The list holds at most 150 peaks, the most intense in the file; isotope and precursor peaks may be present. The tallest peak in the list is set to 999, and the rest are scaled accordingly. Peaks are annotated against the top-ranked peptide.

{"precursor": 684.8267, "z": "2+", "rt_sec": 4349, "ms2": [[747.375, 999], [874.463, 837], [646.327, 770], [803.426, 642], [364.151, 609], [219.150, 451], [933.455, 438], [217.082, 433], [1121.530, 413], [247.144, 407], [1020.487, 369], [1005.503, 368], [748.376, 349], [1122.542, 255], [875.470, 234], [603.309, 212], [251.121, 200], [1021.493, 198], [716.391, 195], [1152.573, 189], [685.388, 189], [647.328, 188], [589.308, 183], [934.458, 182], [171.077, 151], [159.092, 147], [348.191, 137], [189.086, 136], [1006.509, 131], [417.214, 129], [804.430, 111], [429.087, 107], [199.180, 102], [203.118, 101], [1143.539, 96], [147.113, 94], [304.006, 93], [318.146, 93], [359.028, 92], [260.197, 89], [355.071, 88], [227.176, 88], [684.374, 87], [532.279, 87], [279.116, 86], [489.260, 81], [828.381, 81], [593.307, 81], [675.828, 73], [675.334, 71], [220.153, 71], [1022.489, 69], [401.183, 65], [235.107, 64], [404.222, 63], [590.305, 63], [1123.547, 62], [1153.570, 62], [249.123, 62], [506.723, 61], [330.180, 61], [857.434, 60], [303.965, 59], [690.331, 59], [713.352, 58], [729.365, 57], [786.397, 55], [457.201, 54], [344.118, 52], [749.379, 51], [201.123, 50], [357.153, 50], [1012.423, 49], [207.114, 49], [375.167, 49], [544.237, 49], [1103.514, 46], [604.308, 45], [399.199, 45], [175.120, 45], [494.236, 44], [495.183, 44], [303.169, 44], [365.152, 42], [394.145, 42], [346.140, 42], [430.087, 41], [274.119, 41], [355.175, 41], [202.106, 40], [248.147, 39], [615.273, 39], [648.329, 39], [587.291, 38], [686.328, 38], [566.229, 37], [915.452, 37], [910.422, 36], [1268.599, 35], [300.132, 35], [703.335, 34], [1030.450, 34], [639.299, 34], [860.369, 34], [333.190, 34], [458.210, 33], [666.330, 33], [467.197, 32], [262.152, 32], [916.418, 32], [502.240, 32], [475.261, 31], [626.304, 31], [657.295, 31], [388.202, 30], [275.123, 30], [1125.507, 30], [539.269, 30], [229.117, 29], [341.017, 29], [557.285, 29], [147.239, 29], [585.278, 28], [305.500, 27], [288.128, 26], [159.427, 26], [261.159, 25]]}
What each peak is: 874.463 y8+, 803.426 y7+, 364.151 b3+, 217.082 b2+, 1005.503 y9+, 875.470 y8+ isotope, 603.309 y5+, 716.391 y6+, 1152.573 y10+, 189.086 a2+, 1006.509 y9+ isotope, 804.430 y7+ isotope, 147.113 y1+, 260.197 y2+, 675.828 precursor-H2O++, 1153.570 y10+ isotope, 857.434 y8-NH3+, 786.397 y7-NH3+, 457.201 internal-LNND, 344.118 internal-NND, 604.308 y5+ isotope, 365.152 b3+ isotope, 394.145 internal-DFM, 346.140 b3-H2O+, 566.229 b5+
Interpretation: TDFMASLNNDIK
Match confidence: secure, 99%
Mods: none | Chemical formula: C58H93N15O21S | Theoretical neutral mass: 1367.6391 Da | Matched intensity: 32% | Backbone bonds with an ion: 8 of 11 | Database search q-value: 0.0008 | Taxon: Danio rerio | Precursor neutral mass: 1367.639 Da | Residues whose order the peaks leave open: T1-D2, N8-D10

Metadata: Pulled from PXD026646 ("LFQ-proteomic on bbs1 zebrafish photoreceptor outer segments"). Sample organism: Danio rerio. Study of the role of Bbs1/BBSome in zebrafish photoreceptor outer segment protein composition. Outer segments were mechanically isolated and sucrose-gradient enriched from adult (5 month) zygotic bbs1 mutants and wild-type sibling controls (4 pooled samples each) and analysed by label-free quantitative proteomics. Conditions of this sample: material: photoreceptor outer segments (retina); genotype: bbs1 knockout; time: adult, 5 months; extract: sucrose gradient enriched outer segments. Proteins were cut into peptides with trypsin. Mass spectrometer: Q Exactive HF. Fragmentation method: HCD.